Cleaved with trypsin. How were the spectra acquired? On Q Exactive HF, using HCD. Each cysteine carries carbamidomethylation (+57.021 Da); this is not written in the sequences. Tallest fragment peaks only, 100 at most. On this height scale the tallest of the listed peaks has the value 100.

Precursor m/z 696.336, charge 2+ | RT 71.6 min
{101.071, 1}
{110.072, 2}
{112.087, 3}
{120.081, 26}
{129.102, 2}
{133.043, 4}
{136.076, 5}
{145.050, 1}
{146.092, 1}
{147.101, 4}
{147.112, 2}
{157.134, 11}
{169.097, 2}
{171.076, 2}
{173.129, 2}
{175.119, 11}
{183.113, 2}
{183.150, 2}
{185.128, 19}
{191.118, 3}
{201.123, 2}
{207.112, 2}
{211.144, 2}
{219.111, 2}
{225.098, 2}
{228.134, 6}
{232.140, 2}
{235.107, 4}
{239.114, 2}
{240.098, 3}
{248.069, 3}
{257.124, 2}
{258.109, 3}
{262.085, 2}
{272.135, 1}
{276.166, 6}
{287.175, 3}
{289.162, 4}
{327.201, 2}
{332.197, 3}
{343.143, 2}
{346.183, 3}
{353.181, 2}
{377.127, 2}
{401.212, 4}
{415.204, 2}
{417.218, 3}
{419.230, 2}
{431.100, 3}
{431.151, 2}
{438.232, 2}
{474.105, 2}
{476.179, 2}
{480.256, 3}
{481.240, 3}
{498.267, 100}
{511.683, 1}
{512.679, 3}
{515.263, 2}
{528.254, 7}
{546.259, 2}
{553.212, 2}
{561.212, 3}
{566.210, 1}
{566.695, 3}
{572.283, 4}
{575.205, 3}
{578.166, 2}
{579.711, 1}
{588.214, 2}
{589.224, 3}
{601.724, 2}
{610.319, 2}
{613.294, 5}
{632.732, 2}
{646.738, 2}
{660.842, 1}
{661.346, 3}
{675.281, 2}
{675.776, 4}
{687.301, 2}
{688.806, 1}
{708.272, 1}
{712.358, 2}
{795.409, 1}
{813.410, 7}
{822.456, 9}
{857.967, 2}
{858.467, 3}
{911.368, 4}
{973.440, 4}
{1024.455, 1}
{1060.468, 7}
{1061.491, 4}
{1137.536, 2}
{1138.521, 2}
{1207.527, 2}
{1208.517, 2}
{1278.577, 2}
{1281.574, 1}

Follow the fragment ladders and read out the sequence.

Precursor (2+) at m/z 696.336: neutral mass 1390.657 Da.

y series from the C-terminal end, starting value H2O + H+ (19.018):
y1 175.119: +156.101 = R
y3 401.212: +226.093 = a gap that fits E + P (order open)
y4 498.267: +97.055 = P
y5 613.294: +115.027 = D
y6 712.358: +99.064 = V
y7 813.410: +101.052 = T
y8 973.440: +160.030 = C(+57.02)
y9 1060.468: +87.028 = S
y11 1278.577: +218.109 = a gap that fits A + F (order open)
Spacing between the final y ion and MH+: 113.09 = L/I

b ladder as read from the N-terminus, with a proton (1.007) as the base:
b2 185.128: +184.121 = a gap that fits A + L/I (order open)
b3 332.197: +147.069 = F
b4 419.230: +87.033 = S

Joining the ladders at b 185.128 and y 1278.577: 71.03 = A

The steps fix LAFSCTVDP[226.093 Da]R, where a mass stands for residues that they leave open. L = Leu or Ile.

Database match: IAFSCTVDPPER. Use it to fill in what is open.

Gap 226.093 -> PE (226.095)
Its calculated mass is 1390.655 Da, and the precursor gives 1390.657.

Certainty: 99%
Ion assignments: 175.119 [y1] | 401.212 [y3] | 498.267 [y4] | 613.294 [y5] | 712.358 [y6] | 813.410 [y7] | 973.440 [y8] | 1060.468 [y9] | 1278.577 [y11] | 185.128 [b2] | 332.197 [b3] | 419.230 [b4] | 480.256 [y4-H2O] | 481.240 [y4-NH3] | 157.134 [a2] | 173.129 [int(TV-CO)] | 183.113 [int(TV-H2O)] | 191.118 [int(AF-CO)] | 201.123 [int(TV)] | 207.112 [int(FS-CO)] | 219.111 [int(AF)] | 235.107 [int(FS)] | 248.069 [int(SC)] | 262.085 [int(CT)] | 476.179 [int(CTVD)] | 112.087 [imm R-NH3] | 120.081 [imm F] | 133.043 [imm C(cam)]